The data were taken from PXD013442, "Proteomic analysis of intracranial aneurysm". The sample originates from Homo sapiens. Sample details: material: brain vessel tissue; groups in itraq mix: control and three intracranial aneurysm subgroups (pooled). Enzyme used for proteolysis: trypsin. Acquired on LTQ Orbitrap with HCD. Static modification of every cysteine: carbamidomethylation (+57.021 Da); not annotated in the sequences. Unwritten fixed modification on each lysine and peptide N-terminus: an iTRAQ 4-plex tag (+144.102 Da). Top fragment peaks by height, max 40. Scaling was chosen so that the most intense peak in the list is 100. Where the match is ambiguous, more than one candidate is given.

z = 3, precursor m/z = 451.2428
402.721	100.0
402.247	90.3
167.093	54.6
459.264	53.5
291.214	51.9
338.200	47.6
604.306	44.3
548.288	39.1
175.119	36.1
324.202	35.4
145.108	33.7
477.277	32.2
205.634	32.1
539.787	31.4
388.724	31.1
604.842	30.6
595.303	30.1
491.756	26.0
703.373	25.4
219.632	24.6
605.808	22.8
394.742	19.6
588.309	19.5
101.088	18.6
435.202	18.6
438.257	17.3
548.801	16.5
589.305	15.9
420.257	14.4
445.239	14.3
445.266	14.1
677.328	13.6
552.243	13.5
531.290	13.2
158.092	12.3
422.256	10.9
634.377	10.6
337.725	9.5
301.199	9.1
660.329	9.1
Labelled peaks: 145.11 [whole tag] | 158.09 [y1-NH3] | 175.12 [y1] | 338.20 [b3 2+] | 402.72 [b4 2+] | 435.20 [y3] | 445.24 [parent-H2O 3+] | 459.26 [b5 2+] | 531.29 [int(KEE)] | 539.79 [y7 2+] | 548.29 [y4] | 589.31 [b7 2+] | 677.33 [y5]
Proposed peptide: EKEELMER, very strong, 99%
Elemental formula: C51[13C]6H98N14[15N]2O19S; Theoretical neutral mass: 1350.7057 Da; Intensity explained: 38%; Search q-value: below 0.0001; Observed mass: 1350.707 Da